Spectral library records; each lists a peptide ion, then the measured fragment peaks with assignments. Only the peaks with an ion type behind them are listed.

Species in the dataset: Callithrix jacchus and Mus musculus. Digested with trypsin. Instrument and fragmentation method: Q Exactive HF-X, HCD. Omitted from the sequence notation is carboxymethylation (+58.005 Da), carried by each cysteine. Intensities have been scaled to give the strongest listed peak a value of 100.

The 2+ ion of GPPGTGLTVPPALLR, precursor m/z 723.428
[127.086, 100] [a2]|[155.081, 57] [b2]|[175.119, 71] [y1]|[309.154, 16] [b4]|[666.431, 49] [y6]|[765.496, 14] [y7]|
[866.538, 33] [y8]|[1036.643, 33] [y10]|[1291.765, 49] [y13]
Confidence in the match: 99%